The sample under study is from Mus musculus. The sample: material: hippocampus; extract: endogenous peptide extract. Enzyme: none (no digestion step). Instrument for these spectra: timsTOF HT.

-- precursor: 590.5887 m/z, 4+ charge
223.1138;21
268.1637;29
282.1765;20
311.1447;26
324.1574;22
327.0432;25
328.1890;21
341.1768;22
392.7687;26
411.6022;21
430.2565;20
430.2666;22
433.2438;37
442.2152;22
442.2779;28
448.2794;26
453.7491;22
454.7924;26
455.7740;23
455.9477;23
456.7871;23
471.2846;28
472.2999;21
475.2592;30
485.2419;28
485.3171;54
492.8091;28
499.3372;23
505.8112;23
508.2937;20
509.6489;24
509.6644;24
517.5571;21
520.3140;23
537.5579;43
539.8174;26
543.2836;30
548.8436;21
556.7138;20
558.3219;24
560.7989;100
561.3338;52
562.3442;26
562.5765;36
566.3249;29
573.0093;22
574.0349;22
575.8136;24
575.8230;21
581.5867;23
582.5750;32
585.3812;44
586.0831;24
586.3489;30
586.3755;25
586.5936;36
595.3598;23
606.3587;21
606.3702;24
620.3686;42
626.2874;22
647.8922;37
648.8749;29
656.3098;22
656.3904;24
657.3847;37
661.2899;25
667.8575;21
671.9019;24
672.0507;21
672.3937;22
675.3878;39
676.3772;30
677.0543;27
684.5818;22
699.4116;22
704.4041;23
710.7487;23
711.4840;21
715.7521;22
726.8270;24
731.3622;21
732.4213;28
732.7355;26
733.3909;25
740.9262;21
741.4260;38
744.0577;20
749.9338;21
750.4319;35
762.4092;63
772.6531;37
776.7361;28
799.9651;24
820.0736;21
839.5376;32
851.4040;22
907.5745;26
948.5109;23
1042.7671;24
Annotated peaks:
328.19 b3
430.27 internal-SKLT
433.24 y4
471.28 b13+++
485.32 internal-LRSK
560.80 y11++
561.33 y5
586.08 precursor-H2O++++
620.37 b11++
672.05 b19+++
675.39 y6
715.75 y20+++
740.93 b14-H2O++
741.43 b14-NH3++
749.93 b14++
750.43 b14++ iso1
762.41 y7
907.57 b8-H2O
948.51 y9
Peptide matches: {"(+42.01)-ATLLRSKLTNVATSVSNKSQAK": "90%"}
Modifications: acetylation on the N-terminus
Bonds covered: 10 of 21
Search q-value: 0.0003
Source protein: Vesicular inhibitory amino acid transporter (Slc32a1, O35633)
Position in protein: 2-23
Taxon: Mus musculus
Observed mass: 2358.326 Da